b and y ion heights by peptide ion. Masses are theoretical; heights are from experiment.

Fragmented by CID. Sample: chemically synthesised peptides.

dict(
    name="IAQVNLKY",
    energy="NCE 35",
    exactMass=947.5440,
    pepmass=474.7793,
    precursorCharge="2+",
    x=[182.0812, 185.1284, 269.1552, 310.1761, 313.1870, 318.6894, 382.7187, 384.2423, 412.2554, 418.2372, 423.2602, 526.2984, 537.3031, 636.3715, 639.3824, 764.4301, 767.4774, 835.4672],
    y=[53, 34, 1, 25, 30, 3, 50, 24, 19, 6, 12, 9, 31, 57, 44, 100, 72, 29],
    ann=["y1+", "b2+", "y4++", "y2+", "b3+", "y5++", "y6++", "b7++", "b4+", "y7++", "y3+", "b5+", "y4+", "y5+", "b6+", "y6+", "b7+", "y7+"]
)

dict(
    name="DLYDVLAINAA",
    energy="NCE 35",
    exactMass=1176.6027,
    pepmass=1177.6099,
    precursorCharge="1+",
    x=[572.3402, 606.2770, 719.3610, 786.4356, 790.3981, 903.4822, 1017.5251, 1088.5623],
    y=[1, 2, 6, 4, 33, 55, 14, 100],
    ann=["y6+", "b5+", "b6+", "y8+", "b7+", "b8+", "b9+", "b10+"]
)

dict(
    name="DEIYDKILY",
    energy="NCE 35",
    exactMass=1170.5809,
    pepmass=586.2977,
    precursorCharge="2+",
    x=[182.0812, 245.0768, 295.1652, 326.1892, 358.1609, 408.2493, 439.2187, 464.2629, 495.7608, 521.2242, 528.7842, 536.3442, 636.2512, 651.3712, 764.3461, 814.4345, 877.4302, 927.5186, 990.5142],
    y=[18, 19, 15, 5, 17, 2, 10, 11, 13, 29, 7, 7, 3, 11, 8, 48, 39, 23, 100],
    ann=["y1+", "b2+", "y2+", "y5++", "b3+", "y3+", "b7++", "y7++", "b8++", "b4+", "y8++", "y4+", "b5+", "y5+", "b6+", "y6+", "b7+", "y7+", "b8+"]
)

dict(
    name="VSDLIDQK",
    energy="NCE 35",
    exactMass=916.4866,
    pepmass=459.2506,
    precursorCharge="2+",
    x=[147.1128, 187.1077, 275.1714, 302.1347, 366.2003, 390.1983, 409.7163, 415.2187, 503.2824, 528.3028, 616.3665, 643.3297, 731.3934, 771.3883, 818.4254],
    y=[2, 26, 30, 16, 2, 43, 4, 23, 48, 24, 21, 31, 100, 5, 38],
    ann=["y1+", "b2+", "y2+", "b3+", "y6++", "y3+", "y7++", "b4+", "y4+", "b5+", "y5+", "b6+", "y6+", "b7+", "y7+"]
)

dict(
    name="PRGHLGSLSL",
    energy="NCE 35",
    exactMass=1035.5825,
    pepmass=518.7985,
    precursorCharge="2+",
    x=[219.1339, 254.1611, 309.6772, 311.1826, 332.2180, 353.1932, 392.2216, 409.7352, 419.2500, 448.2415, 453.2512, 470.2722, 476.2715, 561.3256, 589.3555, 618.3470, 705.3791, 726.4145, 783.4359, 818.4631, 905.4952],
    y=[16, 2, 7, 2, 5, 21, 1, 56, 5, 18, 100, 7, 7, 30, 9, 8, 7, 2, 4, 18, 3],
    ann=["y2+", "b2+", "b6++", "b3+", "y3+", "b7++", "y8++", "b8++", "y4+", "b4+", "b9++", "y9++", "y5+", "b5+", "y6+", "b6+", "b7+", "y7+", "y8+", "b8+", "b9+"]
)

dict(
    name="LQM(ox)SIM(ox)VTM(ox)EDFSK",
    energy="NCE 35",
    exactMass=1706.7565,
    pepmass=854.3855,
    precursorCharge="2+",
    x=[381.2133, 389.1853, 476.2173, 496.2402, 589.3014, 625.2828, 733.8142, 736.3368, 772.3182, 797.8435, 835.4052, 873.3658, 936.4529, 972.4343, 1083.4883, 1119.4697, 1212.5309, 1232.5537, 1319.5858, 1327.5579, 1466.6212, 1474.6262, 1561.6583],
    y=[8, 5, 5, 8, 8, 12, 100, 8, 18, 12, 15, 40, 5, 27, 2, 65, 2, 12, 22, 5, 20, 5, 2],
    ann=["y3+", "b3+", "b4+", "y4+", "b5+", "y5+", "y12++", "b6+", "y6+", "y13++", "b7+", "y7+", "b8+", "y8+", "b9+", "y9+", "b10+", "y10+", "y11+", "b11+", "y12+", "b12+", "b13+"]
)

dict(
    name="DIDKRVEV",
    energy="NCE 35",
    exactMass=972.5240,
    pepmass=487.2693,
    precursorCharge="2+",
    x=[229.1183, 247.1288, 314.6743, 315.7003, 344.1452, 346.1973, 364.2085, 373.2138, 428.7298, 429.7558, 472.2402, 502.2984, 628.3413, 630.3933, 727.4097, 745.4203, 856.4523, 858.5043],
    y=[26, 2, 2, 24, 10, 4, 9, 57, 71, 100, 2, 14, 20, 34, 9, 43, 6, 2],
    ann=["b2+", "y2+", "b5++", "y5++", "b3+", "y3+", "b6++", "y6++", "b7++", "y7++", "b4+", "y4+", "b5+", "y5+", "b6+", "y6+", "b7+", "y7+"]
)

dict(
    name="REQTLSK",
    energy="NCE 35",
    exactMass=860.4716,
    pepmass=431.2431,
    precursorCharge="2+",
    x=[147.1128, 234.1448, 258.1323, 286.1510, 314.6743, 347.2289, 353.1925, 358.1903, 414.2096, 448.2766, 515.2573, 576.3351, 628.3413, 705.3777, 715.3734],
    y=[25, 57, 5, 9, 3, 8, 8, 16, 45, 5, 33, 6, 100, 3, 74],
    ann=["y1+", "y2+", "b4++", "b2+", "b5++", "y3+", "y6++", "b6++", "b3+", "y4+", "b4+", "y5+", "b5+", "y6+", "b6+"]
)

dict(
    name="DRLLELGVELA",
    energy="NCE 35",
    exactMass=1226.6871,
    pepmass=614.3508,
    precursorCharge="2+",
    x=[203.1390, 314.1767, 332.1816, 399.2294, 448.7636, 488.2715, 498.3035, 513.2849, 556.8373, 569.8270, 601.3555, 627.3461, 730.3981, 740.4301, 797.4516, 896.5200, 956.5663, 1025.5626],
    y=[4, 3, 6, 4, 5, 4, 9, 24, 12, 100, 6, 11, 6, 14, 4, 24, 1, 33],
    ann=["y2+", "b5++", "y3+", "b7++", "b8++", "y5+", "b4+", "b9++", "y10++", "b10++", "y6+", "b5+", "y7+", "b6+", "b7+", "b8+", "y9+", "b9+"]
)

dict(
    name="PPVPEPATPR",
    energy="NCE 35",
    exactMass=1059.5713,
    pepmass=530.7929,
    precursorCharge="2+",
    x=[195.1128, 271.1583, 272.1717, 294.1812, 384.2060, 433.7402, 482.2665, 520.2766, 541.3093, 670.3519, 767.4046, 789.4141, 866.4730, 963.5258],
    y=[4, 1, 2, 24, 23, 4, 5, 11, 28, 3, 100, 4, 9, 9],
    ann=["b2+", "y5++", "y2+", "b3+", "y7++", "y8++", "y9++", "b5+", "y5+", "y6+", "y7+", "b8+", "y8+", "y9+"]
)